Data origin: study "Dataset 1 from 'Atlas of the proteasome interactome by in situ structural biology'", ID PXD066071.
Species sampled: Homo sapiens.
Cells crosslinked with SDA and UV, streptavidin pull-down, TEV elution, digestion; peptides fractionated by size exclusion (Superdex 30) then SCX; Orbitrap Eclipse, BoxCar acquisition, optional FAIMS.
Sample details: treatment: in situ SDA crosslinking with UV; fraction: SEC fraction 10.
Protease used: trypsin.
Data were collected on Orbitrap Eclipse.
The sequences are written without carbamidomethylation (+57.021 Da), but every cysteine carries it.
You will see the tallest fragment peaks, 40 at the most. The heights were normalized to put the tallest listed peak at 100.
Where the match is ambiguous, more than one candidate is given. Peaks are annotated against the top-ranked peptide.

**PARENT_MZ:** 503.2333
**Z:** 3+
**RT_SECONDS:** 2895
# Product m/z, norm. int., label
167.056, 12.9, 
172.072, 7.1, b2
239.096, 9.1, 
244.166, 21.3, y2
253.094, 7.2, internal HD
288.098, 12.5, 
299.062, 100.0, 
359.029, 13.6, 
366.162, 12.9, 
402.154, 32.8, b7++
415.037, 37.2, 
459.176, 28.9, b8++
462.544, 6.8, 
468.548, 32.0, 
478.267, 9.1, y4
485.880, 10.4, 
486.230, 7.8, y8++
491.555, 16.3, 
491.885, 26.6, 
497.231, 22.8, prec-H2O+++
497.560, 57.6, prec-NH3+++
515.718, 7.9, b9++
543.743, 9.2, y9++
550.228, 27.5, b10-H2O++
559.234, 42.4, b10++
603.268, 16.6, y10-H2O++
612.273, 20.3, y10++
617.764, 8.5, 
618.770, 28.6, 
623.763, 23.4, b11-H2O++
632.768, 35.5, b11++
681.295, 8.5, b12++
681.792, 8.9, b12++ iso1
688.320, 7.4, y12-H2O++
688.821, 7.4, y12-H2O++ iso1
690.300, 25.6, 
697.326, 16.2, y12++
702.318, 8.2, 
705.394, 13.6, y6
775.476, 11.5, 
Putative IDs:
1. NGIHDLDNISFPK and a calcium ion in place of two protons (+37.947 Da), position not fixed by the fragments: 90%
Organism: Homo sapiens
Precursor neutral mass: 1506.678 Da